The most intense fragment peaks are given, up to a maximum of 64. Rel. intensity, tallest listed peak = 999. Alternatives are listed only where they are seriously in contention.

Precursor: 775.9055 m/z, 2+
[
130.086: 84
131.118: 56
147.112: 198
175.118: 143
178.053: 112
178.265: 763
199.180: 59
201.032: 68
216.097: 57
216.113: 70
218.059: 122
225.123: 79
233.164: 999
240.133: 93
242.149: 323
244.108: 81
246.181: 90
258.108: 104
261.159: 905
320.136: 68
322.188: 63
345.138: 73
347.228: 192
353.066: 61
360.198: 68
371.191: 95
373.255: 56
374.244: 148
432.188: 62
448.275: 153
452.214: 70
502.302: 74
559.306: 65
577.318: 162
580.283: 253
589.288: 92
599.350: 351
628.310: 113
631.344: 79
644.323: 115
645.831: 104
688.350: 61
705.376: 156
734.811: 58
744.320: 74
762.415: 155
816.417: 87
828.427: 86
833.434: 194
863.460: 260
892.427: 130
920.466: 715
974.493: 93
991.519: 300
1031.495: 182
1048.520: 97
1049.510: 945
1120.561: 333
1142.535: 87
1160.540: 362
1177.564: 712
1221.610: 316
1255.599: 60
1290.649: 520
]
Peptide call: FLLQESQQETTVK (99%)
Molecular formula: C68H111N17O24 | Theoretical neutral mass: 1549.7988 Da | Precursor mass error: -1.5 ppm | Intensity explained: 64% | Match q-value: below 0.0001 | Observed mass: 1549.796 Da
Annotation: 147.112 y1 | 246.181 y2 | 347.228 y3 | 448.275 y4 | 577.318 y5 | 705.376 y6 | 833.434 y7 | 920.466 y8 | 1049.510 y9 | 1177.564 y10 | 589.288 y10^2 | 1290.649 y11 | 645.831 y11^2 | 261.159 b2 | 374.244 b3 | 502.302 b4 | 631.344 b5 | 974.493 b8 | 130.086 y1-17 | 559.306 y5-18 | 688.350 y6-17 | 1031.495 y9-18 | 1160.540 y10-17 | 580.283 y10-18^2 | 828.427 b7-18 | 233.164 a2 | 216.097 int(SQ) | 242.149 int(LQ) | 258.108 int(QE) | 345.138 int(QES) | 371.191 int(LQE)
Likely interfering peptide: GC(+57.02)LTEQTYPEVVR/2 at m/z 776.38, with 175.118 y1 | 218.059 b2 | 373.255 y3 | 432.188 b4 | 599.350 y5 | 762.415 y6 | 863.460 y7 | 991.519 y8 | 1120.561 y9 | 1221.610 y10

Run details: The sample: organism: Papio (baboon). The protease used was trypsin. The instrument was Orbitrap Fusion Lumos, and the fragmentation method was HCD.